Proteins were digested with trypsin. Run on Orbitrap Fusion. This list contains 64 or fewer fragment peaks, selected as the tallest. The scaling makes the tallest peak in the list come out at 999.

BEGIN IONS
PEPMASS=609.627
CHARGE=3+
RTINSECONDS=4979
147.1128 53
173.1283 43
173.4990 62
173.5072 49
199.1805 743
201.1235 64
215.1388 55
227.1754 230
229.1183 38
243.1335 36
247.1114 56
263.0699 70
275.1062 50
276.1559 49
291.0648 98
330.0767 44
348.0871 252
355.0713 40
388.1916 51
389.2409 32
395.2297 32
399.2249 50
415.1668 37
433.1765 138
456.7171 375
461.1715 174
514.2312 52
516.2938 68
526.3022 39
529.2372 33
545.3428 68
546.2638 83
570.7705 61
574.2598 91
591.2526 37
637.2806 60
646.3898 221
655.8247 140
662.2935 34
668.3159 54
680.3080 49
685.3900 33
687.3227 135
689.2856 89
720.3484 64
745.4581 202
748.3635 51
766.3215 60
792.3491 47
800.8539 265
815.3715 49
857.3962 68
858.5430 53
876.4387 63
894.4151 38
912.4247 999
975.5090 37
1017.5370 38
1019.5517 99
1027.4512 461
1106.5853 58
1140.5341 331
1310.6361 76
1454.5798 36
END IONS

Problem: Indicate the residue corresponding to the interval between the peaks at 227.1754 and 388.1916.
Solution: With a residue mass of 161.0147, cysteine (C) with carboxymethylation matches the gap of 161.0162.

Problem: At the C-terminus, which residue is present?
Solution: Lysine, i.e. K.

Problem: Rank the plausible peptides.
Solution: LLC[Carboxymethyl]EGLLDPQC[Carboxymethyl]HLEK
Confidence in the match: 0.99

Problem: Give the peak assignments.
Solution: 147.11 is y1, 276.16 is y2, 389.24 is y3, 526.30 is y4, 687.32 is y5, 815.37 is y6, 912.42 is y7, 456.72 is y7++, 1027.45 is y8, 514.23 is y8++, 1140.53 is y9, 570.77 is y9++, 1310.64 is y11, 655.82 is y11++, 720.35 is y12++, 800.85 is y13++, 857.40 is y14++, 227.18 is b2, 388.19 is b3, 574.26 is b5, 894.42 is y7-H2O, 792.35 is y13-NH3++, 199.18 is a2, 546.26 is a5, 215.14 is internal-LE-CO, 229.12 is internal-LD, 243.13 is internal-LE, 247.11 is internal-LC[Carboxymethyl]-CO, 263.07 is internal-C[Carboxymethyl]E-CO, 275.11 is internal-LC[Carboxymethyl], 291.06 is internal-C[Carboxymethyl]E, 330.08 is internal-C[Carboxymethyl]EG-H2O, 348.09 is internal-C[Carboxymethyl]EG, 399.22 is internal-GLLD, 461.17 is internal-LC[Carboxymethyl]EG, 637.28 is internal-PQC[Carboxymethyl]HL, 766.32 is internal-PQC[Carboxymethyl]HLE
Looks chimeric with: LSC[Carboxymethyl]LVTGLVTR, charge 2, m/z 610.34; its peaks: 201.12 is b2, 545.34 is y5, 646.39 is y6, 745.46 is y7, 858.54 is y8, 1019.55 is y9, 1106.59 is y10